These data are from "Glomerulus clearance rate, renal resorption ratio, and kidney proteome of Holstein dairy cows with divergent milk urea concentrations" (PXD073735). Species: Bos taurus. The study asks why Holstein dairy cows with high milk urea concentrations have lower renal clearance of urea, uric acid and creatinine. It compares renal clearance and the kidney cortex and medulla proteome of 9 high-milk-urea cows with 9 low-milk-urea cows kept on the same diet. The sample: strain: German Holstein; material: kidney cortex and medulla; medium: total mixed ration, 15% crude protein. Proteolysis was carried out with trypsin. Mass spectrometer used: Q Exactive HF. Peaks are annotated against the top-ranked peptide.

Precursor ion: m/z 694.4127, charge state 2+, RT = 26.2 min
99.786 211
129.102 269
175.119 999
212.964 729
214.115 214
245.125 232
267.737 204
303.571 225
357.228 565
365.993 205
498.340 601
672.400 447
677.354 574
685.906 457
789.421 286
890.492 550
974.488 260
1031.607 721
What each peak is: {"y1": 175.119, "y9": 1031.607, "y4": 498.340, "b3": 357.228, "b8": 890.492, "prec-NH3^2": 685.906}
First choice: TVRPAHVEPLLR
Probability: 90%
Modified residues: none
Molecular formula: C62H106N20O16
Monoisotopic mass: 1386.8096 Da
Error: +0.9 ppm
Observed mass: 1386.811 Da